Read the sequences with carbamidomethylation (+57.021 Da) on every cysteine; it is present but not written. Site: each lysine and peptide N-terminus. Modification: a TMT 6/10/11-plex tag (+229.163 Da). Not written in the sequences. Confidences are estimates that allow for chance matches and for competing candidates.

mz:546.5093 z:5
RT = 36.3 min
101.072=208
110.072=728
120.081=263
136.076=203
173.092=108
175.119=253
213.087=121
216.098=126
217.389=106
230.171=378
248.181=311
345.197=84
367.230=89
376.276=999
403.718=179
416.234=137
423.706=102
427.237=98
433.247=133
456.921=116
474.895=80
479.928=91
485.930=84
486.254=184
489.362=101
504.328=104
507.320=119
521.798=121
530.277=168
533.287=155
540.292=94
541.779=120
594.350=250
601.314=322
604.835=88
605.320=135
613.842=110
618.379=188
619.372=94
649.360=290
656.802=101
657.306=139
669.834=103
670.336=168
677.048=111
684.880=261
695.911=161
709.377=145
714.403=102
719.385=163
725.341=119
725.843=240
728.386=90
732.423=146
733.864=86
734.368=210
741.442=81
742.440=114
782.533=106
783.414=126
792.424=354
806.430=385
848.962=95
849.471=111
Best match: KHCASPSAASQLILPDSMK - 0.98
Calculated mass: 2727.5020 Da
Error: +3.0 ppm
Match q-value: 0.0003
Neutral mass: 2727.510 Da
Stretches of unproven order: K1-S5, P6-S7
Ions assigned:
imm. Q	101.07
imm. H	110.07
int PD	213.09
int SQ	216.10
intact tag	230.17
y1	376.28
y5(2+)	403.72
b9(3+)	456.92
b10(3+)	485.93
y2	507.32
b5(2+)	521.80
y3	594.35
b7-18(2+)	604.84
b7(2+)	613.84
b8(2+)	649.36
b9(2+)	684.88
y4	709.38
b10-18(2+)	719.39
b11-18(2+)	783.41
b11(2+)	792.42
y5	806.43
b12(2+)	848.96
b12(2+) iso1	849.47

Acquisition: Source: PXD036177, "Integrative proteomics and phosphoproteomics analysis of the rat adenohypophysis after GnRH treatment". Taxon: Rattus norvegicus. Experimental condition: material: adenohypophysis; multiplexed conditions: negative control and GnRH (gonadorelin) treated. Enzyme: trypsin. Fragmentation by HCD; spectra measured on Q Exactive HF.